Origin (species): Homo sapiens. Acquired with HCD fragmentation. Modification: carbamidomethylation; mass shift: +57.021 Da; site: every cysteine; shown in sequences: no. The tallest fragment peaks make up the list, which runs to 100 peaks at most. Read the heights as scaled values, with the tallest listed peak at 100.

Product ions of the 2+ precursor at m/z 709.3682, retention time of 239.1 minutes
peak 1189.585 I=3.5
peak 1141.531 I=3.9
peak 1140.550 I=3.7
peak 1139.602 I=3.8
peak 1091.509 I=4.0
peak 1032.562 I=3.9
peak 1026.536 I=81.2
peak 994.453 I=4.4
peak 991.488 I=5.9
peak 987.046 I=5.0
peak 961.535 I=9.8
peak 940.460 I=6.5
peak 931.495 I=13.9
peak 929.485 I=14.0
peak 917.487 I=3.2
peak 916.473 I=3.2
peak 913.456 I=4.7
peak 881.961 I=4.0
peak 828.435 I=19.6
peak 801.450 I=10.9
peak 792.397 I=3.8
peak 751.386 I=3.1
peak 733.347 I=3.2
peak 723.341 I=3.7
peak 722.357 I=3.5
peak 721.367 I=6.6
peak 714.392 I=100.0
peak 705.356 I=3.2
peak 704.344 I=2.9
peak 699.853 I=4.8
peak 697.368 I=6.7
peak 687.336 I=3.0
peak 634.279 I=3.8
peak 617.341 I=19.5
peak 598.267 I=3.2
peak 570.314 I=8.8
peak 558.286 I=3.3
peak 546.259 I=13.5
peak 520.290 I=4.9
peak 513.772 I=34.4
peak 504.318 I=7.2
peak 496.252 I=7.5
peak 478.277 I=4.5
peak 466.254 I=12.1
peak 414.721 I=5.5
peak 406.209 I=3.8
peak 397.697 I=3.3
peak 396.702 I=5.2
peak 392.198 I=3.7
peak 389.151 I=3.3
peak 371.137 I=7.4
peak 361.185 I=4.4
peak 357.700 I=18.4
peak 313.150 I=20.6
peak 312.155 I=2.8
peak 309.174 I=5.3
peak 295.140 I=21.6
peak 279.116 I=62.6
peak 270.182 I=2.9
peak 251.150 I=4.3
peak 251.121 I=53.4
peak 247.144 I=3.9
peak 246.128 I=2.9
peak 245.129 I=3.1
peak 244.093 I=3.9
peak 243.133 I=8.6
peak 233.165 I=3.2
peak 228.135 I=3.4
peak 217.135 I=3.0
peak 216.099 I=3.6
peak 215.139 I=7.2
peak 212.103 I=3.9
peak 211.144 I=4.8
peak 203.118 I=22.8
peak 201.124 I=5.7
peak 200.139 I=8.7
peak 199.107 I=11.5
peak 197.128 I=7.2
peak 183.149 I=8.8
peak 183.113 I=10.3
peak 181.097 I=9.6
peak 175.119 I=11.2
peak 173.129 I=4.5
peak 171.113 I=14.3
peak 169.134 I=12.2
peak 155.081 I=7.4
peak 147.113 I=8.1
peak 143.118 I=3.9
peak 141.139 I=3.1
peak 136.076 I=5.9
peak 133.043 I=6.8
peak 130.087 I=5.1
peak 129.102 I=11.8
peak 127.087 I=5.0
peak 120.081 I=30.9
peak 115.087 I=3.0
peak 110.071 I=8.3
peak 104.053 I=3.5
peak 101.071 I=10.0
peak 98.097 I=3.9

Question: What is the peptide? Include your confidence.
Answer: FMIPTNPPPTFR
Conf.: almost certain

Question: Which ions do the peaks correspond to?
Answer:
175.119,y(1)
520.290,y(4)
617.341,y(5)
714.392,y(6)
357.700,y(6)++
828.435,y(7)
414.721,y(7)++
929.485,y(8)
1026.536,y(9)
513.772,y(9)++
570.314,y(10)++
279.116,b(2)
392.198,b(3)
704.344,b(6)
406.209,y(3)-NH3
697.368,y(6)-NH3
251.121,a(2)
171.113,internal PT-CO
181.097,internal PT-H2O
183.149,internal IP-CO
199.107,internal PT
211.144,internal IP
212.103,internal NP
216.099,internal TN
217.135,internal MI-CO
245.129,internal MI
295.140,internal PTN-H2O
313.150,internal PTN
104.053,Imm-M
120.081,Imm-F

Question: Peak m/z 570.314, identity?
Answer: The peak at m/z 570.314 belongs to y(10)++, i.e. the last 10 residues (IPTNPPPTFR), charge 2+.

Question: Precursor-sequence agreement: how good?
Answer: The calculated m/z comes out at 709.3685, for an error of -0.4 ppm.

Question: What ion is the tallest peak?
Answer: For m/z 714.392, the assignment is y(6): the last 6 residues (PPPTFR), charge 1+.